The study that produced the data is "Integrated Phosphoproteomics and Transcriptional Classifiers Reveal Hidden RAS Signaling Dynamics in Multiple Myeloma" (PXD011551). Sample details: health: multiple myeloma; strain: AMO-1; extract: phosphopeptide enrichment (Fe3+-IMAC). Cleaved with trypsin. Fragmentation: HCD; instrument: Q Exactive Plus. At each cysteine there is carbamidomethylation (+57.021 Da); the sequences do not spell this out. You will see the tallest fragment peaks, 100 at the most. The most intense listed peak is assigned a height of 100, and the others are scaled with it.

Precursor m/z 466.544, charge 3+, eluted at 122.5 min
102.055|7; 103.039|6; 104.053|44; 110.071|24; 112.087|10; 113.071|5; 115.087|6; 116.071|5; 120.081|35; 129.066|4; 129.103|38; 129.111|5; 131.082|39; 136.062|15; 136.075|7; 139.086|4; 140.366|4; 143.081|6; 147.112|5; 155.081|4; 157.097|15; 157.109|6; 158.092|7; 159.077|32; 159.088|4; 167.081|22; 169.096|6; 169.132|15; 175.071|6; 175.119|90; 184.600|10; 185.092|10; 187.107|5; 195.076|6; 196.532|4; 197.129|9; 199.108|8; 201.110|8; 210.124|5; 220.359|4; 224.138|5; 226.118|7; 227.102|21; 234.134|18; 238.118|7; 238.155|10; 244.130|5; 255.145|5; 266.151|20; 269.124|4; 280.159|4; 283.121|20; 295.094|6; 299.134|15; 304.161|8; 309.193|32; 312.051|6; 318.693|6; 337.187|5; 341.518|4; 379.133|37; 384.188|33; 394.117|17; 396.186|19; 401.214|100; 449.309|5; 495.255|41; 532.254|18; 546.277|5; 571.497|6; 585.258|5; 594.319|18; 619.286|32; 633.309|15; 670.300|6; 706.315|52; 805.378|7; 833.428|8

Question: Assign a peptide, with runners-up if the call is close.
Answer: {"SAAS[Phospho]PVVSSMPER": "98%"}

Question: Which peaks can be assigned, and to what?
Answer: 175.119 is y1, 304.161 is y2, 401.214 is y3, 201.110 is y3++, 532.254 is y4, 619.286 is y5, 706.315 is y6, 159.077 is b2, 157.109 is y1-H2O, 158.092 is y1-NH3, 384.188 is y3-NH3, 299.134 is b4-H3PO4, 396.186 is b5-H3PO4, 495.255 is b6-H3PO4, 594.319 is b7-H3PO4, 131.082 is a2, 115.087 is int(AA-CO), 143.081 is int(AA), 169.096 is int(VS-H2O), 169.132 is int(PV-CO), 175.071 is int(SS), 187.107 is int(VS), 197.129 is int(PV), 199.108 is int(PE-CO), 227.102 is int(PE), 102.055 is imm E, 104.053 is imm M, 112.087 is imm R-NH3

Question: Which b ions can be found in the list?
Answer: b2.

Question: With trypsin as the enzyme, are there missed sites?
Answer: No missed cleavages.

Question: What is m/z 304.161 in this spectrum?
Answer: m/z 304.161 is due to y2, that is, the last 2 residues (ER), charge 1+.